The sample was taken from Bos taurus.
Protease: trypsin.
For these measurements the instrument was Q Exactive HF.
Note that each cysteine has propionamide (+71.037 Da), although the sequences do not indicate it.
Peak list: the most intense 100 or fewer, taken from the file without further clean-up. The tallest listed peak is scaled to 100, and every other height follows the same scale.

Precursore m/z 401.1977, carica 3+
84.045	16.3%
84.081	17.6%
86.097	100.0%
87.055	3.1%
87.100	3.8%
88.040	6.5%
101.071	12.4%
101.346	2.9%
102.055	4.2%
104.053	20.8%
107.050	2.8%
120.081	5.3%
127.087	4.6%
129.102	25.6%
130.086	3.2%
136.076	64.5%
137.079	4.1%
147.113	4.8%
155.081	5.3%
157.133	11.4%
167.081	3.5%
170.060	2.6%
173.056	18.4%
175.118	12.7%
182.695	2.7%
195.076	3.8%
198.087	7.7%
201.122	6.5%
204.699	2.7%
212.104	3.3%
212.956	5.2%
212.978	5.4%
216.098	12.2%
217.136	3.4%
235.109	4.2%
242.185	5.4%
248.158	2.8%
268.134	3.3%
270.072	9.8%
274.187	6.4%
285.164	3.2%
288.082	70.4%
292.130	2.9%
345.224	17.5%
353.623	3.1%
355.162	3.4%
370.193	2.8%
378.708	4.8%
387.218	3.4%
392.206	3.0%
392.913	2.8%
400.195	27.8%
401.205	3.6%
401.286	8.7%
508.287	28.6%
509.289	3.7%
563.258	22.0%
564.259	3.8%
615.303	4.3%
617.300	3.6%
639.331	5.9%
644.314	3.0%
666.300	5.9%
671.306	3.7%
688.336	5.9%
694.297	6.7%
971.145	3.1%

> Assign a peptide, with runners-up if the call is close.
RQDYMYAVR (high, 99%)

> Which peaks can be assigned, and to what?
175.118 (y1), 274.187 (y2), 345.224 (y3), 508.287 (y4), 639.331 (y5), 268.134 (y6 3+), 285.164 (b2), 563.258 (b4), 694.297 (b5), 666.300 (a5), 84.045 (Q-NH3 immonium), 88.040 (D immonium), 101.071 (Q immonium), 104.053 (M immonium), 136.076 (Y immonium), 137.079 (Y immonium isotope), 509.289 (y4 isotope), 564.259 (b4 isotope)